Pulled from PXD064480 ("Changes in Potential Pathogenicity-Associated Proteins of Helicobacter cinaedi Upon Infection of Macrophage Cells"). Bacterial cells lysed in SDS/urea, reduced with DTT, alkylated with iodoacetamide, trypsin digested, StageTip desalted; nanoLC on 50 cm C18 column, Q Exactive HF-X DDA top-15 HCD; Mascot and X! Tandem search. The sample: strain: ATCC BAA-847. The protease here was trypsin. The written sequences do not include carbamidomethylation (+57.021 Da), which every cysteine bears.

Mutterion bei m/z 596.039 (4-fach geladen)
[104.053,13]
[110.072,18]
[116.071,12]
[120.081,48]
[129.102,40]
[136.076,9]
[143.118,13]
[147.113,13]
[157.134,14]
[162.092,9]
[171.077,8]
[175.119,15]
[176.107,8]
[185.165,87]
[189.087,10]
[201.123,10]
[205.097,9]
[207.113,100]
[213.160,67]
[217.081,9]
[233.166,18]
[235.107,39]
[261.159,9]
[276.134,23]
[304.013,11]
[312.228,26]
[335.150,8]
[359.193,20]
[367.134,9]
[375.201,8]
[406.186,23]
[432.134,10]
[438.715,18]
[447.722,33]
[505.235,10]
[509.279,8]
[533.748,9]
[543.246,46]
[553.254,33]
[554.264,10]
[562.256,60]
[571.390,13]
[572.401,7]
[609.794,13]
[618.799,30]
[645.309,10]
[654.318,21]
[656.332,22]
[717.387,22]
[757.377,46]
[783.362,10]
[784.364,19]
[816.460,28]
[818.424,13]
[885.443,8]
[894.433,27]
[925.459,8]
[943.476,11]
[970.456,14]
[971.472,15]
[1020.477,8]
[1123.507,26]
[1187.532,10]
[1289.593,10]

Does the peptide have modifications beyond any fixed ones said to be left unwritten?
Affirmative: deamidation on N16.

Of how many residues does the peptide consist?
The peptide is 23 residues long.

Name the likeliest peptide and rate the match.
VIVISGDGDSMAIGGN[Deamidated]HTIHACR [almost certain, 99%]

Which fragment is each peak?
[(104.05, "immonium M"), (110.07, "immonium H"), (175.12, "y1"), (185.17, "a2"), (201.12, "IS internal"), (213.16, "b2"), (312.23, "b3"), (335.15, "y2"), (367.13, "GGN[Deamidated]H internal"), (406.19, "y3"), (438.72, "y7-H2O^2+"), (447.72, "y7^2+"), (505.24, "y8^2+"), (533.75, "y9^2+"), (543.25, "y4"), (553.25, "y10-H2O^2+"), (562.26, "y10^2+"), (609.79, "y11-H2O^2+"), (618.80, "y11^2+"), (645.31, "y12-H2O^2+"), (654.32, "y12^2+"), (656.33, "y5"), (757.38, "y6"), (894.43, "y7"), (925.46, "b10-H2O"), (943.48, "b10"), (1123.51, "y10")]

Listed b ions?
b2, b3 and b10.

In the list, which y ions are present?
y1, y2, y3, y4, y5, y6, y7, y8, y9, y10, y11 and y12.

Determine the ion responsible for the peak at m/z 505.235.
For m/z 505.235, the assignment is y8^2+: the last 8 residues (NHTIHACR), charge 2+.

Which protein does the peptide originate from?
2-oxoglutarate-acceptor oxidoreductase subunit OorB (oorB, A0ABN0B8A6), residues 89 to 111.